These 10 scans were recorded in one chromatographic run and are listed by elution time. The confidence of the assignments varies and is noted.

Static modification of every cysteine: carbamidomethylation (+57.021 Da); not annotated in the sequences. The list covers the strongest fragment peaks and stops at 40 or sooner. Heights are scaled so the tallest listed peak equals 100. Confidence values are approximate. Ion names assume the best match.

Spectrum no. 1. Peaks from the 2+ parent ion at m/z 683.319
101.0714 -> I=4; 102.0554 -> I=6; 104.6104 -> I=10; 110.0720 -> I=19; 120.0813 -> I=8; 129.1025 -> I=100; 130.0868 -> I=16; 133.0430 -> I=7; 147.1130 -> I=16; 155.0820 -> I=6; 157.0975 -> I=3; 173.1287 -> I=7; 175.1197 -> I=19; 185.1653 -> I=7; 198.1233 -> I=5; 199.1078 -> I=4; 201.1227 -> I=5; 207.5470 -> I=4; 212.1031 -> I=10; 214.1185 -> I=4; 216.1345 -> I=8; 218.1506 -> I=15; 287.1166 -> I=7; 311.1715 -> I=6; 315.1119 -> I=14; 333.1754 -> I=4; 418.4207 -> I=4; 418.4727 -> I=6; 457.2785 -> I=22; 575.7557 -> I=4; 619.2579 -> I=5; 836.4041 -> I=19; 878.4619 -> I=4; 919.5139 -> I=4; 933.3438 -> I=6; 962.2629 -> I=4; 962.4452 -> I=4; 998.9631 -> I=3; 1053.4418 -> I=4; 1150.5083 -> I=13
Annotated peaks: 120.08 is immonium F, 129.10 is y1-H2O, 130.09 is y1-NH3, 133.04 is immonium C(cam), 147.11 is y1, 198.12 is b2-H2O, 199.11 is b2-NH3, 201.12 is y2-NH3, 216.13 is b2, 218.15 is y2, 315.11 is internal-PGC, 333.18 is y3, 575.76 is y10²⁺, 619.26 is internal-PFCVD, 836.40 is y7, 1053.44 is y9, 1150.51 is y10
Best candidate: SKPGCPFCVDAK
Est. probability: 99%
Bonds covered: 6 of 11; Taxon: Bordetella bronchiseptica; Stretches of unproven order: S1-K2, G4-C5, P6-V9

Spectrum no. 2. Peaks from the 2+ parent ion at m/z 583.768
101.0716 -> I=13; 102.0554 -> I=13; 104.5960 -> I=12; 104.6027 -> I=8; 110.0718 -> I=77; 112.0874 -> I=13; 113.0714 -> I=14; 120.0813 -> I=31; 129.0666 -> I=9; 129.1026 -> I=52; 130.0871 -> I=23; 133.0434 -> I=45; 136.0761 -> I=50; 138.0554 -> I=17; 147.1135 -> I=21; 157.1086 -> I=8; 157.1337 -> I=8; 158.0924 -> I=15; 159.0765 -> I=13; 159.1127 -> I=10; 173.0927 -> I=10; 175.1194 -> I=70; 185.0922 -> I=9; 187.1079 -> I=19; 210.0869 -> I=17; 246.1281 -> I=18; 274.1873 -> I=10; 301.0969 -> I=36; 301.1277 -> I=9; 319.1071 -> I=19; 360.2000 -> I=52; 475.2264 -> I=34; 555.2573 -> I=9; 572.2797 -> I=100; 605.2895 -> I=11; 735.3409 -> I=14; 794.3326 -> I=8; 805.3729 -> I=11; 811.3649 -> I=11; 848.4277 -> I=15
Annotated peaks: 101.07 is immonium Q, 112.09 is immonium R-NH3, 133.04 is immonium C(cam), 136.08 is immonium Y, 157.11 is y1-H2O, 158.09 is y1-NH3, 159.08 is b2, 175.12 is y1, 301.10 is b3-H2O, 319.11 is b3, 360.20 is y3, 475.23 is y4, 555.26 is y5-NH3, 572.28 is y5, 735.34 is y6, 848.43 is y7
Best candidate: ASCLYPN[Deamidated]GQR
Est. probability: 98%
Bonds covered: 7 of 9; Taxon: Bordetella bronchiseptica; Stretches of unproven order: A1-S2, G8-Q9

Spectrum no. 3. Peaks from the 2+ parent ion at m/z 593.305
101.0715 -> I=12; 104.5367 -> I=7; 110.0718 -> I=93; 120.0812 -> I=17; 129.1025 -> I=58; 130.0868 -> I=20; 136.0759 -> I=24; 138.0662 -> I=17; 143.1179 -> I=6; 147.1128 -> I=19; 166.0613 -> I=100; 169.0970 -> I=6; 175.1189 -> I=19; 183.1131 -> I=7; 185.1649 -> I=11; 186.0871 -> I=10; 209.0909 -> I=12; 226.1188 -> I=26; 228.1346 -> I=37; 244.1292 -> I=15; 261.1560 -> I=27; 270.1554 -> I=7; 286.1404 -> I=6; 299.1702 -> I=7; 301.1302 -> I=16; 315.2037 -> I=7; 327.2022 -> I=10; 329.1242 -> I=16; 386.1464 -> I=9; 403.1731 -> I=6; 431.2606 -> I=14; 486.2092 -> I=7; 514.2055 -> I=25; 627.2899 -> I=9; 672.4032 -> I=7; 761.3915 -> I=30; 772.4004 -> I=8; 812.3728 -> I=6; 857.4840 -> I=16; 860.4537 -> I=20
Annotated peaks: 101.07 is immonium Q, 110.07 is immonium H, 129.10 is y1-H2O, 130.09 is y1-NH3, 136.08 is immonium Y, 138.07 is a1, 147.11 is y1, 166.06 is b1, 186.09 is internal-GQ, 228.13 is internal-LN, 244.13 is y2-NH3, 261.16 is y2, 299.17 is internal-GQL, 301.13 is a2, 329.12 is b2, 386.15 is b3, 431.26 is y4, 486.21 is a4, 514.21 is b4, 627.29 is b5, 672.40 is y6, 812.37 is b7, 857.48 is y8
Best candidate: [Formyl]-HYGQLQGLNK
Est. probability: 90%
Bonds covered: 9 of 9; Taxon: Bordetella bronchiseptica; Stretches of unproven order: none

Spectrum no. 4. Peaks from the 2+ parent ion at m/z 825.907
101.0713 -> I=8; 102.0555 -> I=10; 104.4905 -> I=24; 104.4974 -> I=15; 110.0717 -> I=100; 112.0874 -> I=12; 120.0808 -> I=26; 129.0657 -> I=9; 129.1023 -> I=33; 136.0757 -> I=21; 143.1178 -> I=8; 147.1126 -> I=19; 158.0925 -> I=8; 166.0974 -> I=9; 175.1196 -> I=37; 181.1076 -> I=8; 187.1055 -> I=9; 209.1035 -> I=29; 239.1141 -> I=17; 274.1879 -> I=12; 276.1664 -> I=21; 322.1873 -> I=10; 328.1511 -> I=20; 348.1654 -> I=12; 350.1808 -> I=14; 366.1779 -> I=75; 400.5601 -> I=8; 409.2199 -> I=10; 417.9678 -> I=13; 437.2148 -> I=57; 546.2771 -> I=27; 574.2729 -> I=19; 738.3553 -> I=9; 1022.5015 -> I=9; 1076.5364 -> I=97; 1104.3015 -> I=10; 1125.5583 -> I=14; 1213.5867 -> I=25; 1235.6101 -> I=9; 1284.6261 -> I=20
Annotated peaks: 102.06 is immonium E, 110.07 is immonium H, 112.09 is immonium R-NH3, 120.08 is immonium F, 158.09 is y1-NH3, 175.12 is y1, 181.11 is internal-HA-CO, 209.10 is internal-HA, 276.17 is y2, 322.19 is internal-IHA, 348.17 is b3-H2O, 366.18 is b3, 409.22 is a4, 437.21 is b4, 546.28 is a5, 574.27 is b5, 738.36 is b13²⁺, 1076.54 is y9, 1213.59 is y10, 1284.63 is y11
Best candidate: DIHAHPELAFNETR isolated at M+1
Est. probability: 85%
Other candidates: something unlisted (15%)
Bonds covered: 5 of 13; Taxon: Bordetella bronchiseptica; Stretches of unproven order: D1-H3, P6-E12

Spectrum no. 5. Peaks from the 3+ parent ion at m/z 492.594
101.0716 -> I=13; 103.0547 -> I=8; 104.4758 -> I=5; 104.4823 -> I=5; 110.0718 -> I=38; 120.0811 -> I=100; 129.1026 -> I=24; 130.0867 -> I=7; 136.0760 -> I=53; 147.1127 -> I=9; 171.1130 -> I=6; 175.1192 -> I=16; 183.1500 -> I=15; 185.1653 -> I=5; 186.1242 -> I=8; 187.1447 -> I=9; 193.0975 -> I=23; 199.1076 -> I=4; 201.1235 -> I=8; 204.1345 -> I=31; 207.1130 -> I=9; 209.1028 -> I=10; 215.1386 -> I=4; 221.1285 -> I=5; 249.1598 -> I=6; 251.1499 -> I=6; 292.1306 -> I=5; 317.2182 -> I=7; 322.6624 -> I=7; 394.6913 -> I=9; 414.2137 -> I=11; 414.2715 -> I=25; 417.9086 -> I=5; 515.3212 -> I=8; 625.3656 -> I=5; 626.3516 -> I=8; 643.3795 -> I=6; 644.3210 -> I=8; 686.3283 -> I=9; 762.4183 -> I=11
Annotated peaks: 101.07 is immonium Q, 110.07 is immonium H, 120.08 is immonium F, 129.10 is y1-H2O, 130.09 is y1-NH3, 136.08 is immonium Y, 147.11 is y1, 171.11 is internal-IG, 186.12 is y2-H2O, 199.11 is internal-TP, 204.13 is y2, 209.10 is internal-HA, 249.16 is a2, 251.15 is internal-LH, 317.22 is y3, 414.21 is b3, 414.27 is y4, 515.32 is y5, 625.37 is y6-H2O, 626.35 is y6-NH3, 643.38 is y6, 686.33 is b6
Best candidate: YLHANSFQTPIGK
Est. probability: 99%
Bonds covered: 8 of 12; Taxon: Bordetella bronchiseptica; Stretches of unproven order: Y1-H3, A4-S6

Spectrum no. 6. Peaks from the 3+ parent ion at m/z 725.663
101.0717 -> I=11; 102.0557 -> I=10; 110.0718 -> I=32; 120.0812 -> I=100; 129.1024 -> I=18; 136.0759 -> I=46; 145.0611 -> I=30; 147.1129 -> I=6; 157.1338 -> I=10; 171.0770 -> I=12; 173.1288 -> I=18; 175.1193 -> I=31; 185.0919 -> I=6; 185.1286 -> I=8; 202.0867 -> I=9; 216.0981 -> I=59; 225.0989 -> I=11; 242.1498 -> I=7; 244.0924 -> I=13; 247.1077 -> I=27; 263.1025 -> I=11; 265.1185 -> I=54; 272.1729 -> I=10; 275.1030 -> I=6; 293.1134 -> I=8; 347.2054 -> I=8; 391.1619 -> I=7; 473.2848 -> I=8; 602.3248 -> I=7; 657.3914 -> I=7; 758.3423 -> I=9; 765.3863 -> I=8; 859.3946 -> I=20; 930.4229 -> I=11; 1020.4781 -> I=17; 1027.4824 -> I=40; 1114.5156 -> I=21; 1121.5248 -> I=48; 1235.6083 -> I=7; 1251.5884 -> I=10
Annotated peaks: 101.07 is immonium Q, 102.06 is a1, 110.07 is immonium H, 120.08 is immonium F, 136.08 is immonium Y, 175.12 is y1, 185.09 is internal-SP, 216.10 is internal-DQ-CO, 225.10 is internal-HS, 242.15 is internal-QL, 244.09 is internal-DQ, 263.10 is internal-FD, 265.12 is a2, 275.10 is b2-H2O, 293.11 is b2, 347.21 is y3, 391.16 is internal-FDQ, 758.34 is y7, 859.39 is y8, 930.42 is y9, 1027.48 is y10, 1114.52 is y11, 1251.59 is y12
Best candidate: EYFDQLQHSPATD[Dehydrated]GQEATR
Est. probability: 65%
Other candidates: EYFDQLQHSPATDGQE[Dehydrated]ATR (15%); something unlisted (20%)
Same sequence; the site is what is uncertain.
Taxon: Bordetella bronchiseptica

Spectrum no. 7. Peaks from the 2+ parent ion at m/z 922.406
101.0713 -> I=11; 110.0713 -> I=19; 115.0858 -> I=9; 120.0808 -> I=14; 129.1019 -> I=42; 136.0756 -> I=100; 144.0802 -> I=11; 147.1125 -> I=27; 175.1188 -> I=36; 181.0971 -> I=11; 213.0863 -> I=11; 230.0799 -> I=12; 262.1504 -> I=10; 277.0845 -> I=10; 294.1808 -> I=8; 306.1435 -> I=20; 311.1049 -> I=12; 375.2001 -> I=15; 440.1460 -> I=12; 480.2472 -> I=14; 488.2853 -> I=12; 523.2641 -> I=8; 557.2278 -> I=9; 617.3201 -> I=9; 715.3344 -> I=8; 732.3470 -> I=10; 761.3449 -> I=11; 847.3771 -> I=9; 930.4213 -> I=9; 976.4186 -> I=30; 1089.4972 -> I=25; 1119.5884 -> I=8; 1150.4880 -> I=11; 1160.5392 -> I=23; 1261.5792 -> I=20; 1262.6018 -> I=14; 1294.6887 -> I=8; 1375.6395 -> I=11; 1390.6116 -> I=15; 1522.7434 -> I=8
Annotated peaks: 115.09 is a2, 136.08 is immonium Y, 175.12 is y1, 277.08 is internal-M[Oxidation]E, 306.14 is b3, 311.10 is internal-YM[Oxidation], 375.20 is y3, 440.15 is internal-YM[Oxidation]E, 488.29 is y4, 617.32 is y5, 715.33 is y6-NH3, 732.35 is y6, 847.38 is y7, 976.42 is y8, 1089.50 is y9, 1160.54 is y10, 1261.58 is y11, 1390.61 is y12
Best candidate: AAYM[Oxidation]ETAIEDDEIAER isolated at M+1
Est. probability: 99%
Bonds covered: 12 of 15; Taxon: Bordetella bronchiseptica; Stretches of unproven order: A1-Y3, A14-E15

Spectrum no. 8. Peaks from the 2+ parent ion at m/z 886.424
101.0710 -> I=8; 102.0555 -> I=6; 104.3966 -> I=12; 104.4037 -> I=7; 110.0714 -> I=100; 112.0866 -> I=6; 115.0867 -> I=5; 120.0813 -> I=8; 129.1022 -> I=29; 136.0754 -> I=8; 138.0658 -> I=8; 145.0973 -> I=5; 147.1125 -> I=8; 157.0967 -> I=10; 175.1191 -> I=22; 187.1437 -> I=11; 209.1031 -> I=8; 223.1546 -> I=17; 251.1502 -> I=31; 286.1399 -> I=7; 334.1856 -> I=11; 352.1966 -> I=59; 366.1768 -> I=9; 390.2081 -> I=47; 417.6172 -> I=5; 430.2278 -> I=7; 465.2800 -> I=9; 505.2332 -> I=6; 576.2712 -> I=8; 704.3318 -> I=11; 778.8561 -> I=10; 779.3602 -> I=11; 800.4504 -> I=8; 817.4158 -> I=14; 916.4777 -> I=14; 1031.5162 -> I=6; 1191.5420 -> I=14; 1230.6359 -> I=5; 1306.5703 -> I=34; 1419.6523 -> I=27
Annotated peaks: 101.07 is immonium Q, 110.07 is immonium H, 112.09 is immonium R-NH3, 175.12 is y1, 187.14 is a2, 223.15 is internal-LH-CO, 251.15 is internal-LH, 334.19 is b3-H2O, 352.20 is b3, 366.18 is internal-HLD, 390.21 is y4, 465.28 is b4, 505.23 is y5, 576.27 is y6, 704.33 is y7, 778.86 is y14²⁺, 779.36 is y14²⁺ M+1, 817.42 is y8, 916.48 is y9, 1031.52 is y10, 1191.54 is y11, 1306.57 is y12, 1419.65 is y13
Best candidate: TLHLDCDVLQADGGTR isolated at M+1
Est. probability: 99%
Bonds covered: 12 of 15; Taxon: Bordetella bronchiseptica; Stretches of unproven order: T1-L2, G13-T15

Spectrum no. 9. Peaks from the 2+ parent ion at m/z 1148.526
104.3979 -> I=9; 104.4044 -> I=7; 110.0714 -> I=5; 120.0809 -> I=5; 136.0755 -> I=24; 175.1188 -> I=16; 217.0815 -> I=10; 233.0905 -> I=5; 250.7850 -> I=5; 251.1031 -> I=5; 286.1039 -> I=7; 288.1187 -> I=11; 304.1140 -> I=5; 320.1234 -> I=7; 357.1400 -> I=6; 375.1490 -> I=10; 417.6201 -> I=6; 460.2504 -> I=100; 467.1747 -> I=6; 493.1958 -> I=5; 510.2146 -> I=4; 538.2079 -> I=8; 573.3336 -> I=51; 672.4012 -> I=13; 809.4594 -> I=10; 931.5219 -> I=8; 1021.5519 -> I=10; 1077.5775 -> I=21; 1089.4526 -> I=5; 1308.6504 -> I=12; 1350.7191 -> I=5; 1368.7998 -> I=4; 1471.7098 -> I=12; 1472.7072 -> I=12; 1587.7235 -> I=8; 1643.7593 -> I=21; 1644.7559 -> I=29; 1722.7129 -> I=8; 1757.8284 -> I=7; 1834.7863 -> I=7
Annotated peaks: 110.07 is immonium H, 136.08 is immonium Y, 175.12 is y1, 217.08 is internal-SE, 233.09 is b2-H2O, 251.10 is b2, 286.10 is internal-SSE-H2O, 288.12 is internal-SEA, 304.11 is internal-SSE, 320.12 is b3-H2O, 375.15 is internal-SSEA, 460.25 is y4, 467.17 is b4, 510.21 is a5, 538.21 is b5, 573.33 is y5, 672.40 is y6, 809.46 is y7, 1077.58 is y10, 1308.65 is y12, 1471.71 is y13, 1472.71 is y13 M+1, 1643.76 is y15, 1644.76 is y15 M+1, 1834.79 is b17
Best candidate: YSSEALGDYCAGPNHVLPTSR isolated at M+2
Est. probability: 85%
Other candidates: YSSEALGDYCAGPN[Deamidated]HVLPTSR isolated at M+1 (15%)
Either deamidation, or the instrument picked a heavier isotope.
Bonds covered: 12 of 20; Taxon: Bordetella bronchiseptica; Stretches of unproven order: Y1-S2, S3-E4, G7-D8, C10-A11, G12-N14, P18-S20

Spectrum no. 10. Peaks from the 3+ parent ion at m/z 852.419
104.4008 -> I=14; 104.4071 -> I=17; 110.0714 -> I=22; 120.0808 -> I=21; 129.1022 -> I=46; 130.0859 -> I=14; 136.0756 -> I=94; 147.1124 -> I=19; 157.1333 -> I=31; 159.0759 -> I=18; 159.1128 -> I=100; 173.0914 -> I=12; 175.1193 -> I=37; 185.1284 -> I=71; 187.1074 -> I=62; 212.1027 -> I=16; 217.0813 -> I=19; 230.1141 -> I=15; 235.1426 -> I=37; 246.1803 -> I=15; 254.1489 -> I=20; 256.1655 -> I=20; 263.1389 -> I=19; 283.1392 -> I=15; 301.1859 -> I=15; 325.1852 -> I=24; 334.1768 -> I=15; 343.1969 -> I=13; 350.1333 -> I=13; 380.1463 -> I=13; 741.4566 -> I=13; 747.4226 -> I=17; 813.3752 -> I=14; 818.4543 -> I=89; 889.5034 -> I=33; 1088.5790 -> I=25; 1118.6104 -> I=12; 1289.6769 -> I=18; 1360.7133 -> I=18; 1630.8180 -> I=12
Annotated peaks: 136.08 is immonium Y, 159.11 is a2, 175.12 is y1, 187.11 is b2, 350.13 is internal-DYA, 380.15 is internal-TDY, 818.45 is y7, 1088.58 is y10, 1630.82 is y15
Best candidate: SVTDYAATNPDDSKGNVPNGLVYR isolated at M+2
Est. probability: 60%
Other candidates: something unlisted (40%)

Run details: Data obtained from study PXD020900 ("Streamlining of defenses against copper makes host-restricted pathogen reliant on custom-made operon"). Material from Bordetella bronchiseptica was analysed. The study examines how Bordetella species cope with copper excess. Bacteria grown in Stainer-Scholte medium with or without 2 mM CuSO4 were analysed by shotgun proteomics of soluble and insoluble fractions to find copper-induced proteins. Experimental condition: material: cells; medium: Stainer-Scholte medium. Cleaved with trypsin. The mass spectrometer was Q Exactive.